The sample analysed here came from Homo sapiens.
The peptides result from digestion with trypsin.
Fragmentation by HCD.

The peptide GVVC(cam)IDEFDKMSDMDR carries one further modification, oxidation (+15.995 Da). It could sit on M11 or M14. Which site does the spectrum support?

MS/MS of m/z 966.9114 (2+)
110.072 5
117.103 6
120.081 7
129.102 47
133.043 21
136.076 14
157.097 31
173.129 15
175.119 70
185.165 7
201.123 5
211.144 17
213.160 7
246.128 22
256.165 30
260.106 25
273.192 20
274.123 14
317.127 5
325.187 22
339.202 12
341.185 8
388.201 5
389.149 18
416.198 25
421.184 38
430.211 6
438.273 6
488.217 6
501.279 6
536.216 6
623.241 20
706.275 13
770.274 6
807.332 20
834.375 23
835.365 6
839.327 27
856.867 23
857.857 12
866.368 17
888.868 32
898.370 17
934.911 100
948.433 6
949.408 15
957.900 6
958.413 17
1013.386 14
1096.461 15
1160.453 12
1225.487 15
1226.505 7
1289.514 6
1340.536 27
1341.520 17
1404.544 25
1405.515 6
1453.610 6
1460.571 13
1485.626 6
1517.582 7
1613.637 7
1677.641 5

ion(s): y3 at 421.184, y4 at 536.216 and y5 at 623.241 | fits: M11 | does not fit: M14. Localized to M11: GVVC(cam)IDEFDKM(ox)SDMDR.

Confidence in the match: confident
Fragment ions:
| m/z | ion |
|---|---|
| 175.119 | y1 |
| 421.184 | y3 |
| 536.216 | y4 |
| 623.241 | y5 |
| 770.274 | y6 |
| 898.370 | y7 |
| 1013.386 | y8 |
| 1160.453 | y9 |
| 1289.514 | y10 |
| 1404.544 | y11 |
| 1677.641 | y13 |
| 839.327 | y13++ |
| 888.868 | y14++ |
| 157.097 | b2 |
| 256.165 | b3 |
| 416.198 | b4 |
| 706.275 | y6-CH4SO |
| 834.375 | y7-CH4SO |
| 1096.461 | y9-CH4SO |
| 1340.536 | y11-CH4SO |
| 807.332 | y13-CH4SO++ |
| 856.867 | y14-CH4SO++ |
| 129.102 | a2 |
| 388.201 | a4 |
| 934.911 | parent-CH4SO++ |
| 957.900 | parent-H2O++ |
| 958.413 | parent-NH3++ |
| 246.128 | C(cam)I-CO internal |
| 260.106 | VC(cam) internal |
| 274.123 | C(cam)I internal |
| 389.149 | C(cam)ID internal |
| 488.217 | VC(cam)ID internal |
| 120.081 | immonium F |
| 133.043 | immonium C(cam) |